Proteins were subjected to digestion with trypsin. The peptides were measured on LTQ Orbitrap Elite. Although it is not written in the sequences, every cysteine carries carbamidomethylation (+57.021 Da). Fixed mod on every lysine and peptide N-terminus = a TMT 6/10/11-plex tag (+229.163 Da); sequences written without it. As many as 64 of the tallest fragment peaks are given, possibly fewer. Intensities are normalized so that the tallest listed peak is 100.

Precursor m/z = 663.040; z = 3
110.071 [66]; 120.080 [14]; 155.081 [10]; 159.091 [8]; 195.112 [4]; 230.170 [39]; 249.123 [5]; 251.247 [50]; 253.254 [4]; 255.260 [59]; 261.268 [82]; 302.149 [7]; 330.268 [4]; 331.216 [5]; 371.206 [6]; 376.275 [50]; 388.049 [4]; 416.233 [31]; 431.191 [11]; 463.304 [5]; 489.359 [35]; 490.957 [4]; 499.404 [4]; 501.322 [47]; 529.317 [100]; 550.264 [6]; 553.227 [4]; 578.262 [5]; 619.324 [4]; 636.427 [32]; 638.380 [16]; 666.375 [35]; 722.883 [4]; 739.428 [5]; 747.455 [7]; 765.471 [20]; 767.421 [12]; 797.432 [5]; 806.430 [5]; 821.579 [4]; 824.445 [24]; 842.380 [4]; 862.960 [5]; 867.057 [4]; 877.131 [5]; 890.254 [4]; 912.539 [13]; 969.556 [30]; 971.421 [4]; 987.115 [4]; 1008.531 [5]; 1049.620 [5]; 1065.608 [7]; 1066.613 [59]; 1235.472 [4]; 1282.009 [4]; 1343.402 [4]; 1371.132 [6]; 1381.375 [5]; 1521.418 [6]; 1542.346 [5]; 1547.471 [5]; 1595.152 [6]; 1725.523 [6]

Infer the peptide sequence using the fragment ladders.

Precursor: m/z 663.040; charge: 3+; neutral mass: 1986.098 Da.

y ions: C-terminus first, starting mass water plus a proton (19.018):
y1 376.275: +357.257 = K(+229.16)
y2 489.359: +113.084 = L/I
y3 636.427: +147.068 = F
y4 765.471: +129.044 = E
y5 912.539: +147.068 = F
y6 969.556: +57.017 = G
y7 1066.613: +97.057 = P
From the final y ion to the full peptide (MH+): 920.49 = a gap that this step does not resolve

In the b series, reading runs from the N-terminus and begins at a proton (1.007):
b 416.233: +415.226 = a gap that may be W, or A + D, or E + G, after taking off the terminal +229.16 (this step gives no order)
b 529.317: +113.084 = L/I
b 666.375: +137.058 = H
b 767.421: +101.046 = T
b 824.445: +57.024 = G

Across the two ladders, b 824.445 to the complement of y 1066.613: 97.05 = P

So far the sequence reads [gap 415.226]LHTGPPGFEFLK, with masses in place of the unread parts. Each L may be isoleucine.

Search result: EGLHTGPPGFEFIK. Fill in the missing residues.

415.226 Da is [TMT6plex]-EG, whose residues add up to 415.227.
The whole peptide comes to 1986.098 Da, against 1986.098 measured.

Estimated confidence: 0.99
Fragment annotation:
- 110.071: H immonium
- 120.080: F immonium
- 155.081: internal GP
- 195.112: internal PP
- 230.170: whole tag
- 302.149: internal PGF
- 331.216: a1
- 376.275: y1
- 416.233: b2
- 431.191: internal PGFE
- 489.359: y2
- 501.322: a3
- 529.317: b3
- 578.262: internal PGFEF
- 636.427: y3
- 638.380: a4
- 666.375: b4
- 739.428: a5
- 747.455: y4-H2O
- 765.471: y4
- 767.421: b5
- 824.445: b6
- 912.539: y5
- 969.556: y6
- 1066.613: y7